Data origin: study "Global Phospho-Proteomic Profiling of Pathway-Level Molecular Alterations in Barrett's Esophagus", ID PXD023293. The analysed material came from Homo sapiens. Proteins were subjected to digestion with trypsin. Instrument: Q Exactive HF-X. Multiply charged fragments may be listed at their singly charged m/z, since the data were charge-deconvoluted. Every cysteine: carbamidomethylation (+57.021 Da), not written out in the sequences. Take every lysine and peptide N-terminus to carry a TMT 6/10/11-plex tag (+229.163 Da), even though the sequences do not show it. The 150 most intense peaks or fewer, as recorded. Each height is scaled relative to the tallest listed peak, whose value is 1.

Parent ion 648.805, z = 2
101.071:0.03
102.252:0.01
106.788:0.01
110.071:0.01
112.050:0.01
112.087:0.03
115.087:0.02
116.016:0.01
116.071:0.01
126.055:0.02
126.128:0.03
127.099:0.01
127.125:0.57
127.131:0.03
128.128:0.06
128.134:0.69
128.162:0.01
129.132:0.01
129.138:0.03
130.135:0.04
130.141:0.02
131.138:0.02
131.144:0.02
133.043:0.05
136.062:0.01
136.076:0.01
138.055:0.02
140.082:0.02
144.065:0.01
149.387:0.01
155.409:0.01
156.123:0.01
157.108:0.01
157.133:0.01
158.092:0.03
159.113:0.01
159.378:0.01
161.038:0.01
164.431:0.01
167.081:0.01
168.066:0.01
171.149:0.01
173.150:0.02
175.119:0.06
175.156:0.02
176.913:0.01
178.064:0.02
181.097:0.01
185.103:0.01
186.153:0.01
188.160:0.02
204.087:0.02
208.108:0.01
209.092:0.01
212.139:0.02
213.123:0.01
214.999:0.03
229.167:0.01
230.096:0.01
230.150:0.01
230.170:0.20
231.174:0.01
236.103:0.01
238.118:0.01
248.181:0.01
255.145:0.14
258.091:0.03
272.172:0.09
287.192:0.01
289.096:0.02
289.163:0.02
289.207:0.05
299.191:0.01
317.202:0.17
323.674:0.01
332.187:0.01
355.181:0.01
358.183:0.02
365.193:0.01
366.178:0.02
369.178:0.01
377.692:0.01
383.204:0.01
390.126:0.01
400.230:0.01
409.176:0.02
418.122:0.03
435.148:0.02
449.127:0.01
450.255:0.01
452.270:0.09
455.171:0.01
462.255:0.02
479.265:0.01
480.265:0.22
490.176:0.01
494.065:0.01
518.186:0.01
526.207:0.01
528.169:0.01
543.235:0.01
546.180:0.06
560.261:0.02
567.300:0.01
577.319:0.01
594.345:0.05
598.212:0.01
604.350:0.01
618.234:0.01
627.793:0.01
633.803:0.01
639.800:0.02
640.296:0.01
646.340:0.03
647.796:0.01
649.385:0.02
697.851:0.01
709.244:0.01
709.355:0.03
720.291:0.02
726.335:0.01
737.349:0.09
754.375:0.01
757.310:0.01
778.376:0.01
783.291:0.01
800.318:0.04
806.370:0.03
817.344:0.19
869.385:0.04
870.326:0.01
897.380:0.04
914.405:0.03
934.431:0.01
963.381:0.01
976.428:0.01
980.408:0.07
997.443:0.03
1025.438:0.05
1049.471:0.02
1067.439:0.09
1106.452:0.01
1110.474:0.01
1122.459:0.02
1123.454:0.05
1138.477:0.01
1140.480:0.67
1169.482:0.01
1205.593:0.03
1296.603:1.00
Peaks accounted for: {"175.119": "y_1", "272.172": "y_2", "400.230": "y_3", "560.261": "y_4", "720.291": "y_5", "817.344": "y_6", "409.176": "y_6(2+)", "980.408": "y_7", "317.202": "b_1", "480.265": "b_2", "577.319": "b_3", "737.349": "b_4", "897.380": "b_5", "1025.438": "b_6", "157.108": "y_1-H2O", "158.092": "y_1-NH3", "255.145": "y_2-NH3", "383.204": "y_3-NH3", "543.235": "y_4-NH3", "800.318": "y_6-NH3", "963.381": "y_7-NH3", "462.255": "b_2-H2O", "289.207": "a_1", "452.270": "a_2", "709.355": "a_4", "869.385": "a_5", "997.443": "a_6", "639.800": "prec-H2O(2+)", "1296.603": "prec", "418.122": "internal PCC", "449.127": "internal CCQ", "546.180": "internal PCCQ", "101.071": "immonium Q", "112.087": "immonium R-NH3", "133.043": "immonium C(cam)", "136.076": "immonium Y", "230.170": "cleaved tag", "126.128": "reporter ion", "127.125": "reporter ion", "127.131": "reporter ion", "128.128": "reporter ion", "128.134": "reporter ion", "129.132": "reporter ion", "129.138": "reporter ion", "130.135": "reporter ion", "130.141": "reporter ion", "131.138": "reporter ion", "131.144": "reporter ion", "231.174": "cleaved tag+i", "640.296": "prec-H2O(2+)+i"}
Putative IDs:
1) SYPCCQPR (confidence 99%)
Mods: only the fixed ones
Chemical formula: C51[13C]4H86N15[15N]O16S2
Backbone bonds with an ion: 7 of 7